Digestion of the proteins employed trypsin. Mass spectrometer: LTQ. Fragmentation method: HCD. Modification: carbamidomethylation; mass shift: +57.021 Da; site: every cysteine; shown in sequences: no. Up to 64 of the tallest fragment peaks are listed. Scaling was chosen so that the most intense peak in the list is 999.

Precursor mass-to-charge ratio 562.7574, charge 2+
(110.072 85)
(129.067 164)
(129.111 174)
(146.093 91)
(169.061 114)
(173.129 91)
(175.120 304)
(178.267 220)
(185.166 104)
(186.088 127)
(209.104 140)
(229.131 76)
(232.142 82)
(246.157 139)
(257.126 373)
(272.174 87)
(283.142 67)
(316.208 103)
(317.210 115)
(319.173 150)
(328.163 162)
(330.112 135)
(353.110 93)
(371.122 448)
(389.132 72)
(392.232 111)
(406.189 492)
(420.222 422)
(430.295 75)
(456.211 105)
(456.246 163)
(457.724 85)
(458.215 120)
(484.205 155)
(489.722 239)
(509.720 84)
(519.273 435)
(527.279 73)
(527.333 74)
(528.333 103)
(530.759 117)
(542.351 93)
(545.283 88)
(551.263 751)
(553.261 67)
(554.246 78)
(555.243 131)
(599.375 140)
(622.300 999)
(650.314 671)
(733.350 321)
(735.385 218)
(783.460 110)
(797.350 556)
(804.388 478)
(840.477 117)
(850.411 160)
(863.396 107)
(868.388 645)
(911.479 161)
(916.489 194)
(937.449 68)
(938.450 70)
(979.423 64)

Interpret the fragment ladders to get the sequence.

The precursor ion at m/z 562.7574 carries charge 2+, so its neutral mass is 1123.500 Da.

y ladder as read from the C-terminus, with water plus a proton (19.018) as the base:
y1 175.120: +156.102 = R
y2 246.157: +71.037 = A
y3 406.189: +160.032 = C(+57.02)
y4 519.273: +113.084 = L/I
y5 650.314: +131.041 = M
y6 797.350: +147.036 = M(+15.99)
y7 868.388: +71.038 = A
Last y ion to MH+: 256.12 = possibly Q + Q

The b series is read from the N-terminus and starts from a proton (1.007):
b 129.067: +128.060 = perhaps Q, or A + G (order unknown)
b 257.126: +128.059 = Q
b 328.163: +71.037 = A

So far the sequence reads [128.060 Da]QAM[Oxidation]MLCAR, with masses in place of the unread parts. Leu and Ile weigh the same, so both are written L.

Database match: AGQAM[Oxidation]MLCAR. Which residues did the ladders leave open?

AG weighs 128.059, for the gap of 128.060.
Total: 1123.494 Da calculated, 1123.500 Da from the precursor.

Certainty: confident
Interpreted peaks: 129.067 (b(2)+) | 175.120 (y(1)+) | 229.131 (a(3)+) | 246.157 (y(2)+) | 257.126 (b(3)+) | 328.163 (b(4)+) | 406.189 (y(3)+) | 519.273 (y(4)+) | 530.759 (p-CH4SO++) | 554.246 (p-NH3++) | 650.314 (y(5)+) | 733.350 (y(6)-CH4SO+) | 797.350 (y(6)+) | 804.388 (y(7)-CH4SO+) | 868.388 (y(7)+) | 979.423 (y(8)-NH3+)